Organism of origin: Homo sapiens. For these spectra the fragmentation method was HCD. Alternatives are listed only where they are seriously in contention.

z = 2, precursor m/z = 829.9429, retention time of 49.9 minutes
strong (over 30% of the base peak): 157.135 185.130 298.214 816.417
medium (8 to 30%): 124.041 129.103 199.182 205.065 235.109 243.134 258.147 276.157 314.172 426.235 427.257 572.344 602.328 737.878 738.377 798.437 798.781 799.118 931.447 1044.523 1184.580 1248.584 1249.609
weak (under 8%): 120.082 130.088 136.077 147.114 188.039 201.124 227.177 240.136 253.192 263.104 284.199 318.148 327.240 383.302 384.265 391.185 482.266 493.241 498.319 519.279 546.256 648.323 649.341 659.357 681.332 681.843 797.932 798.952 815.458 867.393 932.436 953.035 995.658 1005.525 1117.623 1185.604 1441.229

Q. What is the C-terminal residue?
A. K, that is, lysine.

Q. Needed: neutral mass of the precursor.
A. Subtract 1.00728 from the m/z and multiply the result by 2: 1657.871 Da.

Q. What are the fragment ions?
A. 147.114 y1; 276.157 y2; 391.185 y3; 519.279 y4; 648.323 y5; 816.417 y7; 931.447 y8; 1044.523 y9; 1248.584 y11; 681.332 y12++; 737.878 y13++; 185.130 b2; 298.214 b3; 129.103 y1-H2O; 130.088 y1-NH3; 258.147 y2-H2O; 1184.580 y11-CH4SO; 649.341 y12-CH4SO++; 157.135 a2; 199.182 internal-IL-CO; 205.065 internal-GM[+15.9949]; 227.177 internal-IL; 284.199 internal-LLG; 318.148 internal-LGM[+15.9949]; 426.235 internal-PAEK; 738.377 y13++ isotope

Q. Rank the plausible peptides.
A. AILLGM[+15.9949]LDPAEKDEK 0.99

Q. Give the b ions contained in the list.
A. b2 and b3.